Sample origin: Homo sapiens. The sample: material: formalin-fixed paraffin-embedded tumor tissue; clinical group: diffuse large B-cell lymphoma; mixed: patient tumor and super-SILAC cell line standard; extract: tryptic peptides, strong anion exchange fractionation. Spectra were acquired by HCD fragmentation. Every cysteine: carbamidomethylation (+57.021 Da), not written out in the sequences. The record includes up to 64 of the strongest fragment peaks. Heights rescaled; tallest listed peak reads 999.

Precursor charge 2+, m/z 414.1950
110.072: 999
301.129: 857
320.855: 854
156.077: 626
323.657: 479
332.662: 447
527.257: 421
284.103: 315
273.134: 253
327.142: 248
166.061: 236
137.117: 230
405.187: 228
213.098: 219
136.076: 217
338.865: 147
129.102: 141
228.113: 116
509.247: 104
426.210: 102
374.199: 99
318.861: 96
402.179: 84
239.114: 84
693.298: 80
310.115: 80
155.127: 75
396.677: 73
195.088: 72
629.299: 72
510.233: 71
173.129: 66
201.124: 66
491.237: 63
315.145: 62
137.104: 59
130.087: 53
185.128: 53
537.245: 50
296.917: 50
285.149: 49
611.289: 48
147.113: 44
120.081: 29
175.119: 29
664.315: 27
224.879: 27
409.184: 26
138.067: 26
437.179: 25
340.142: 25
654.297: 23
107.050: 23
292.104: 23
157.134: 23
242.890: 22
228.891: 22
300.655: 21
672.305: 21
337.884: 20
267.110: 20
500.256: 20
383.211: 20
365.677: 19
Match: YHTVNGH - very high, 99%
Modified residues: none
Theoretical neutral mass: 826.3722 Da
Measured neutral mass: 826.375 Da
Residues whose order the peaks leave open: none
Annotation: 156.077 -> y1 | 213.098 -> y2 | 327.142 -> y3 | 426.210 -> y4 | 527.257 -> y5 | 664.315 -> y6 | 332.662 -> y6++ | 301.129 -> b2 | 402.179 -> b3 | 672.305 -> b6 | 138.067 -> y1-H2O | 195.088 -> y2-H2O | 310.115 -> y3-NH3 | 409.184 -> y4-NH3 | 509.247 -> y5-H2O | 510.233 -> y5-NH3 | 323.657 -> y6-H2O++ | 654.297 -> b6-H2O | 273.134 -> a2 | 405.187 -> precursor-H2O++ | 173.129 -> internal-TV-CO | 201.124 -> internal-TV | 239.114 -> internal-HT | 110.072 -> imm(H) | 136.076 -> imm(Y)